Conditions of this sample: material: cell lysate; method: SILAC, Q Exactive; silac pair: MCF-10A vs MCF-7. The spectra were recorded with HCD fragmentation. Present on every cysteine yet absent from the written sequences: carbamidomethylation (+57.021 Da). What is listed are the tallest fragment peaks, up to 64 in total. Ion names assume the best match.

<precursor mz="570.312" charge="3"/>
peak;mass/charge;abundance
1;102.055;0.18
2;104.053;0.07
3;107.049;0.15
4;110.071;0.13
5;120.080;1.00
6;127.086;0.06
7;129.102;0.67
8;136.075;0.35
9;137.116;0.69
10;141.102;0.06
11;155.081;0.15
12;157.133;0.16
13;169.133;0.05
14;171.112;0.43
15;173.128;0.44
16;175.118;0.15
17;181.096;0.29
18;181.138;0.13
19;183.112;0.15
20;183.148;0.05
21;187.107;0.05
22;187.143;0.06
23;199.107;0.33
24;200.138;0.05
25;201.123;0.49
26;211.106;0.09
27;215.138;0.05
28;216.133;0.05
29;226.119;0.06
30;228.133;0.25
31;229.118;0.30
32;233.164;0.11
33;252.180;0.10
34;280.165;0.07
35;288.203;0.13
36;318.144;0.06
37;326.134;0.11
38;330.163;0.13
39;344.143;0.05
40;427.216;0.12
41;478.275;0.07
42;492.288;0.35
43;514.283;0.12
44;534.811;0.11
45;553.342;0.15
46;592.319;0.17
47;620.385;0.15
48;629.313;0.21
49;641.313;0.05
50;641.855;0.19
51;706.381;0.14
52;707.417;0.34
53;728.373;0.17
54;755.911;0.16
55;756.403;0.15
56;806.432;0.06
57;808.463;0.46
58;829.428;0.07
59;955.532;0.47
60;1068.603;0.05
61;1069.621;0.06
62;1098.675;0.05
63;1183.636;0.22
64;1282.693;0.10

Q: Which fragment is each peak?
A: 175.12 [y(1) +R], 492.29 [y(4) +GLF], 620.39 [y(5) +K], 707.42 [y(6) +S], 808.46 [y(7) +T], 955.53 [y(8) +F], 478.28 [y(8)(2+)], 1068.60 [y(9) +L], 534.81 [y(9)(2+)], 1183.64 [y(10) +D], 592.32 [y(10)(2+)], 1282.69 [y(11) +V], 641.86 [y(11)(2+)], 706.38 [y(12)(2+) +E], 755.91 [y(13)(2+) +V], 806.43 [y(14)(2+) +T], 199.11 [b(2) +PT], 427.22 [b(4) +VE], 641.31 [b(6) +VD], 181.10 [b(2)-H2O], 280.17 [b(3)-H2O], 629.31 [b(12)-NH3(2+)], 171.11 [a(2)], 173.13 [internal TV-CO], 183.11 [internal TV-H2O], 201.12 [internal TV], 211.11 [internal VE-H2O], 216.13 [internal SK], 229.12 [internal VE], 326.13 [internal EVD-H2O], 330.16 [internal TVE], 344.14 [internal EVD], 102.06 [Imm-E], 120.08 [Imm-F]

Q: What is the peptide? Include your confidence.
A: PTVEVDLFTSKGLFR (prob. 99%)

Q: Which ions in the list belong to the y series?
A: y1, y4, y5, y6, y7, y8, y9, y10, y11, y12, y13 and y14.